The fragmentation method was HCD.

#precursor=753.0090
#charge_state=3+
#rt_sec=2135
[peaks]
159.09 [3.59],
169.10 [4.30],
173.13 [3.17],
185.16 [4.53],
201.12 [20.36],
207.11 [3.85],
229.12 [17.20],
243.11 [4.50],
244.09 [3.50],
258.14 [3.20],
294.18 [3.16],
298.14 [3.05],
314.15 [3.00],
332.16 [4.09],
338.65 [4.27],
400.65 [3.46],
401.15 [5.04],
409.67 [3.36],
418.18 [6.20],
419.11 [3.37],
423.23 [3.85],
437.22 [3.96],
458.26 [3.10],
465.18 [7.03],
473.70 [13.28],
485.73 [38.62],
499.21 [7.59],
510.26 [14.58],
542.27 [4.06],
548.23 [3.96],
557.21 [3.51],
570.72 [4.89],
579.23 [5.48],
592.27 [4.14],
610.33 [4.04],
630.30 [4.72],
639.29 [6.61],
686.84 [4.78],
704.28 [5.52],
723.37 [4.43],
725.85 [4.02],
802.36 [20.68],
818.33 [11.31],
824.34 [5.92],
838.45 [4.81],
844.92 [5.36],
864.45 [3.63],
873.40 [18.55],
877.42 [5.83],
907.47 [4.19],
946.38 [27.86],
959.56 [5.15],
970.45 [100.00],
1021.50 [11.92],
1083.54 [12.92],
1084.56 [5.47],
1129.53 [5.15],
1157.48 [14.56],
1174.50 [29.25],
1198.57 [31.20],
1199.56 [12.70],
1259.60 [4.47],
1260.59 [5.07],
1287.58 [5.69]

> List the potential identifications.
1. SAHTC[+57.0215]FNQLDLPAYESFEK (confident, 99%)

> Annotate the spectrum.
970.45,y8
485.73,y8++
1198.57,y10
1174.50,b10
946.38,b8
802.36,y6
201.12,internal LD-CO
873.40,y7
229.12,internal LD
510.26,y4
1157.48,b10-NH3
473.70,b8++
1083.54,y9
818.33,b7
465.18,b8-NH3++
639.29,y5
1287.58,b11
704.28,b6
579.23,b10-NH3++
401.15,b7-NH3++
243.11,internal NQ
169.10,internal PA
332.16,internal PAY
542.27,y9++
423.23,y3
557.21,b5
409.67,b7++
258.14,y2-H2O

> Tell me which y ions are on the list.
y3, y4, y5, y6, y7, y8, y9 and y10.